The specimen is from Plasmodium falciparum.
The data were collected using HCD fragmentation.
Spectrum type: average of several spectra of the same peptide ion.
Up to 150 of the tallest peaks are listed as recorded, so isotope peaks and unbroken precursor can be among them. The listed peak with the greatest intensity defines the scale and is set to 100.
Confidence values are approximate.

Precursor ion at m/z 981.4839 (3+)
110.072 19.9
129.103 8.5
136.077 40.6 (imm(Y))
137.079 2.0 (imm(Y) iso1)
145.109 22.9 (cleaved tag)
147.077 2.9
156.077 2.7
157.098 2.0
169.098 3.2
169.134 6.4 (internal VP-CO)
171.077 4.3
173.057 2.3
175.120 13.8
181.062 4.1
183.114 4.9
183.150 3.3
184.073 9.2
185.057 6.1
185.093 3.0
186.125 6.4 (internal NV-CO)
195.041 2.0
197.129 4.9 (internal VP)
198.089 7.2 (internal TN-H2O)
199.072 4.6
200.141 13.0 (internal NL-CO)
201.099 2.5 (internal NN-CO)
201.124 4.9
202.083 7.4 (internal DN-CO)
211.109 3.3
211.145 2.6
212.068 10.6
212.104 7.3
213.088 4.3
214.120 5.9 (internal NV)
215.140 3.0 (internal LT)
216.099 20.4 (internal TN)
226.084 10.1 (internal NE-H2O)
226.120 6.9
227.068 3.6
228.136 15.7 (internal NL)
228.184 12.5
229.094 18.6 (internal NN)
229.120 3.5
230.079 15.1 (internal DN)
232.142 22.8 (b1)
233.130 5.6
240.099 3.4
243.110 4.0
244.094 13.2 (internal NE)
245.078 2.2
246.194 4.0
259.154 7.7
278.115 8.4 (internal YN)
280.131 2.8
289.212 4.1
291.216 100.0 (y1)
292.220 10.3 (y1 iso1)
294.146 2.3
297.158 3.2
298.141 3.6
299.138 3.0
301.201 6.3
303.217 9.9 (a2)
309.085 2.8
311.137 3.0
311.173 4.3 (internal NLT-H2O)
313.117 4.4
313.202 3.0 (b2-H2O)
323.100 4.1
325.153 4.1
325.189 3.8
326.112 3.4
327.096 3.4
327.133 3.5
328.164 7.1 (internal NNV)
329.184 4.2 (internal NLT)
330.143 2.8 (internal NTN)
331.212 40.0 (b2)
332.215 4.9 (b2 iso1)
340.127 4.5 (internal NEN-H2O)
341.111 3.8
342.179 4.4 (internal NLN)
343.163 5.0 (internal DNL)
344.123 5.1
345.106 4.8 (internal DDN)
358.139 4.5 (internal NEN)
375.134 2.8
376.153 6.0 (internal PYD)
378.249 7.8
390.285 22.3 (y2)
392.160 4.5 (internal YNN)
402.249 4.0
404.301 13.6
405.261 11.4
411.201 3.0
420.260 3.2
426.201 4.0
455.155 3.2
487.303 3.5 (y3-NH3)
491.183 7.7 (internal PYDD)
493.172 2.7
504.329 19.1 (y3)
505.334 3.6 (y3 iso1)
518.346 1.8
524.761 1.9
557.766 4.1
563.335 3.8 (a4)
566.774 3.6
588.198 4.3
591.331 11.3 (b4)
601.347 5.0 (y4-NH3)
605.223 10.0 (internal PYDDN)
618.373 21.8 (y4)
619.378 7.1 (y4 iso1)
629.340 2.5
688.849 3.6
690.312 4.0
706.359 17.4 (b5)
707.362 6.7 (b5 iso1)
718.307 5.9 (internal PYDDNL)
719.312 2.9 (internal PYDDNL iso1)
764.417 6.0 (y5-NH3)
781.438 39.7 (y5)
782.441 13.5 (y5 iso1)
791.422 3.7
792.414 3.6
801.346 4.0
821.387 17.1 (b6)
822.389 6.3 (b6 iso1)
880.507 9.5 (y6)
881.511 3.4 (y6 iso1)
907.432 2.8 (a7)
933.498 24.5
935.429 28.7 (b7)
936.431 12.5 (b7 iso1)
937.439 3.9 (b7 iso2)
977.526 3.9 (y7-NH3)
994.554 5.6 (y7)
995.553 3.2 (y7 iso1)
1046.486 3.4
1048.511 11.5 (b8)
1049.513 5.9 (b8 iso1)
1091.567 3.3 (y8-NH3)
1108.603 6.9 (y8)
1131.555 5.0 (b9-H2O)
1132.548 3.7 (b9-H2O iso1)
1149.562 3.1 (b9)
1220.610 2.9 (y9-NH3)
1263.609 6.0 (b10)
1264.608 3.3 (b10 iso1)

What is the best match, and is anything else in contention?
[iTRAQ4plex]-SVPYDDNLTNLNTNENNVYNNVK[iTRAQ4plex] [0.99]

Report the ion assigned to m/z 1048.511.
m/z 1048.511 is due to b8, that is, the first 8 residues (SVPYDDNL), charge 1+.